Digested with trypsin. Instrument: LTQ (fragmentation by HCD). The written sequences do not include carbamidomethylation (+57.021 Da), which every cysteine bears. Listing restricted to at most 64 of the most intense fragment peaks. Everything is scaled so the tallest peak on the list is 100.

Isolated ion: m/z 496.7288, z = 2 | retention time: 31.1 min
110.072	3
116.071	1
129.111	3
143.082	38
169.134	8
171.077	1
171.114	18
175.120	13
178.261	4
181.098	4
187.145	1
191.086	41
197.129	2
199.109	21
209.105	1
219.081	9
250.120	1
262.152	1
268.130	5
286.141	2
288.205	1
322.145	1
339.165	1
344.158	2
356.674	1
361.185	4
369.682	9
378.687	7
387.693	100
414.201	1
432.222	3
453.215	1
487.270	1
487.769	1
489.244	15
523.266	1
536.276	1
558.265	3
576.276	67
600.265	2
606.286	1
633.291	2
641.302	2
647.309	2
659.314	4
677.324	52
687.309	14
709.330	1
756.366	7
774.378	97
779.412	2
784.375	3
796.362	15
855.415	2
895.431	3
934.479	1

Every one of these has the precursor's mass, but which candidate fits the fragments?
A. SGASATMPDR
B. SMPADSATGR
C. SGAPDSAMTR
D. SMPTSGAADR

D

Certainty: 99%
What each peak is: 143.082 (int. AA) | 171.114 (int. PT-CO) | 175.120 (y1) | 181.098 (int. PT-H2O) | 191.086 (a2) | 199.109 (int. PT) | 219.081 (b2) | 268.130 (int. PTS-H2O) | 286.141 (int. PTS) | 339.165 (y7++) | 344.158 (y3-NH3) | 361.185 (y3) | 378.687 (y8-H2O++) | 387.693 (y8++) | 414.201 (int. PTSGA) | 432.222 (y4) | 453.215 (y9++) | 489.244 (y5) | 558.265 (y6-H2O) | 576.276 (y6) | 659.314 (y7-H2O) | 677.324 (y7) | 756.366 (y8-H2O) | 774.378 (y8)